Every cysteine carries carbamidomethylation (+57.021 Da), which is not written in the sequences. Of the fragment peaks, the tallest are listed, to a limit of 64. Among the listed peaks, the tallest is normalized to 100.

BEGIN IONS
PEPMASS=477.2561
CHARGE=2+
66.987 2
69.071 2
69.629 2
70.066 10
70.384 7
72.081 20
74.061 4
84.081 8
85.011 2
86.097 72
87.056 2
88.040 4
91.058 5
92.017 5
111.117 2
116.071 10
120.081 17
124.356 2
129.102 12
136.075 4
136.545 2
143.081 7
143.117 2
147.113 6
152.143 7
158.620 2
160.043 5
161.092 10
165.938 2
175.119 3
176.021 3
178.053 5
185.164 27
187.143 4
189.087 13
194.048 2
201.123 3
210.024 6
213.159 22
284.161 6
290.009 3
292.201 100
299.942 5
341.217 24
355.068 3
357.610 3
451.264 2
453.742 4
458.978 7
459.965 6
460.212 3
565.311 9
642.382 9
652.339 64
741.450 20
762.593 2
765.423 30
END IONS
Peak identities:
* 175.119 = y1
* 451.264 = y3
* 565.311 = y4
* 652.339 = y5
* 765.423 = y6
* 189.087 = b2
* 284.161 = b3-H2O
* 161.092 = a2
* 74.061 = imm. T
* 86.097 = imm. L/I
* 87.056 = imm. N
* 136.075 = imm. Y
What it could be:
* STISNYLR (very high)
Precursor error: -0.2 ppm
Matched intensity: 35%
Backbone bonds with an ion: 5 of 7
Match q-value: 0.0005
Species: Flavobacterium johnsoniae
Measured neutral mass: 952.498 Da
Stretches of unproven order: S1-T2, Y6-L7

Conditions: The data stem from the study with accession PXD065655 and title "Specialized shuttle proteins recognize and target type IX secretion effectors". Organism: Flavobacterium johnsoniae. Sample conditions: strain: CJ1827 (streptomycin-resistant derivative of ATCC 17061); material: cell lysate; medium: Casitone Yeast Extract (CYE); extract: anti-GFP co-immunoprecipitation after DSSO cross-linking. The proteins underwent trypsin digestion. Run on Q Exactive Plus. Fragment peaks have been charge-reduced to 1+ wherever their charge could be determined.